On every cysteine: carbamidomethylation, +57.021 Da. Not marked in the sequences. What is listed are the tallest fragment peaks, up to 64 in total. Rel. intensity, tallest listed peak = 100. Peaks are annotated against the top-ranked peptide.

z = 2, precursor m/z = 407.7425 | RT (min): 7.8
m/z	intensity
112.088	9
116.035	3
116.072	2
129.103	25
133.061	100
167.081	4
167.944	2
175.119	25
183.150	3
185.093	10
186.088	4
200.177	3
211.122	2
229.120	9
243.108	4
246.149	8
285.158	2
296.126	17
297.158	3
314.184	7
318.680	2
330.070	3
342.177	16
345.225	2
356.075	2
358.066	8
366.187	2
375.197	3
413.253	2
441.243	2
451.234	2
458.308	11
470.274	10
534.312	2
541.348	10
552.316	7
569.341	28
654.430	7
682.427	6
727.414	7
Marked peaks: 133.061 y1 +N | 413.253 b4 | 470.274 b5 +G | 569.341 b6 +V | 682.427 b7 +I | 116.035 y1-NH3 | 229.120 y2-NH3 | 552.316 b6-NH3 | 200.177 a2 | 541.348 a6 | 654.430 a7 | 186.088 int(GQ) | 243.108 int(GQG) | 285.158 int(VGQ) | 342.177 int(VGQG)
First choice: KVGQGVIN
Match confidence: near certain, 98%
Mods: none
Formula: C35H63N11O11
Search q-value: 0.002
Source protein: Scleritin (I1VRM5)
Location: 36-43
Precursor neutral mass: 813.470 Da
Termini: one end was not made by the enzyme
Residues whose order the peaks leave open: K1-Q4

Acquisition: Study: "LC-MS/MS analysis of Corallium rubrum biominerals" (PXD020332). Organism: Corallium rubrum. The study characterises the proteins of the organic matrix of the two calcite biominerals of the Mediterranean red coral, the axial skeleton and the sclerites, to understand octocoral biomineralization and its evolution. Pooled axial skeleton and sclerite material was decalcified and split into acid-soluble and acid-insoluble organic matrix fractions, each analysed once by LC-MS/MS. Recorded for this sample: material: sclerites; extract: insoluble organic matrix (acetic acid insoluble); setting: aquarium-cultured colonies, 18 °C seawater. The proteins had been digested by trypsin. MS used: Q Exactive HF.